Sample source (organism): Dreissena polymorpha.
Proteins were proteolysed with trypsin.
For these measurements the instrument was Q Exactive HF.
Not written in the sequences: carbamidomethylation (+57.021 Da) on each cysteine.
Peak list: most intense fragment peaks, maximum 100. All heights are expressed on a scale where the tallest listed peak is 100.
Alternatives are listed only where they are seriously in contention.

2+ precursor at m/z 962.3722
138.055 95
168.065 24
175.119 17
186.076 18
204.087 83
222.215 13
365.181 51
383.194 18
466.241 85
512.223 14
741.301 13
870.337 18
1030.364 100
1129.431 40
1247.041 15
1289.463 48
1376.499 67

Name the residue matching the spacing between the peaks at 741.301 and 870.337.
With a residue mass of 129.043, glutamate (E) matches the gap of 129.036.

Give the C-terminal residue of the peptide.
Arginine, i.e. R.

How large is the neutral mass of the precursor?
It is 1922.730 Da, since (m/z − 1.00728) × 2 gives that value.

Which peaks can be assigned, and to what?
* 175.119 = y1
* 383.194 = b4-H2O
* 466.241 = y4
* 741.301 = y6
* 870.337 = y7
* 1030.364 = y8
* 1129.431 = y9
* 1289.463 = y10
* 1376.499 = y11

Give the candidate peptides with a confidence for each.
EGLTM[Oxidation]SCVCECDGAYR - 0.99